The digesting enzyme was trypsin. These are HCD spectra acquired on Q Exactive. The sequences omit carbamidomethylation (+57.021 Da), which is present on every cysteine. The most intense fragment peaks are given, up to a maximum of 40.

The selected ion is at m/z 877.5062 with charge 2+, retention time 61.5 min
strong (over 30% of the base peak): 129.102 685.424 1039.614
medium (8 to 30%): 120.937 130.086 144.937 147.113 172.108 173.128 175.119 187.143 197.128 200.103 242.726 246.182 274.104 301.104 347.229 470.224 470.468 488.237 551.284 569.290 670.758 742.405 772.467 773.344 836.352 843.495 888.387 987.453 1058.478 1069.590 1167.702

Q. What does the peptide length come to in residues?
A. 18 amino acid residues.

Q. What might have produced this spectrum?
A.
1) GDTITVKPVASPGIATVK | 0.99

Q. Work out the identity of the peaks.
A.
147.113 y1
246.182 y2
347.229 y3
685.424 y7
843.495 y9
1039.614 y11
1167.702 y12
274.104 b3
488.237 b5
1069.590 b11
129.102 y1-H2O
130.086 y1-NH3
470.224 b5-H2O
569.290 b6-H2O
197.128 int PV

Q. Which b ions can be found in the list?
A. b3, b5 and b11.

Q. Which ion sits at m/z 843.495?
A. Ion y9 is the peak at m/z 843.495: the last 9 residues (ASPGIATVK), charge 1+.

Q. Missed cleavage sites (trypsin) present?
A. It has none.